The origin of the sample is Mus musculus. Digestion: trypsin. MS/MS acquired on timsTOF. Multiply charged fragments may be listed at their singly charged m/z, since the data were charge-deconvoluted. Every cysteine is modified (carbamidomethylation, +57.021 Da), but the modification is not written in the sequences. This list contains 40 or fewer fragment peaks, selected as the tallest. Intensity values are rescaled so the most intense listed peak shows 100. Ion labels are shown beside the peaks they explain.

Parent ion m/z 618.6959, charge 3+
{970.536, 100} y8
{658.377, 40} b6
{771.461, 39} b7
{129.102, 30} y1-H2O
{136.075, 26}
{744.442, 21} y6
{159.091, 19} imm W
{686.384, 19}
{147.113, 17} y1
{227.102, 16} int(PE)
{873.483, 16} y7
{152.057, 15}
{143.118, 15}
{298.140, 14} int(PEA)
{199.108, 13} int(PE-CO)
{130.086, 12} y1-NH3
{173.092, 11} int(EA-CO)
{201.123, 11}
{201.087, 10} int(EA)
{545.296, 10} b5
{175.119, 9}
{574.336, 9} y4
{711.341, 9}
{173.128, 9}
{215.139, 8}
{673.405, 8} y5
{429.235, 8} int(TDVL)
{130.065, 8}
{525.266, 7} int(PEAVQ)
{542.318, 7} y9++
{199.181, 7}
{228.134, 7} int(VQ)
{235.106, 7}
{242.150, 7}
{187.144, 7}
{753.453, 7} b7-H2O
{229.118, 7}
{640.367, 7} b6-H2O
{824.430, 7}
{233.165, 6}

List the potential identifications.
TKTDVLILPEAVQWIK
Reliability: very strong, 99%
Not ruled out: none close

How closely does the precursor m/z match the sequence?
A theoretical m/z of 618.6960 puts the error at -0.2 ppm.

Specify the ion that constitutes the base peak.
The peak at m/z 970.536 is assigned to y8, which represents the last 8 residues (PEAVQWIK), charge 1+.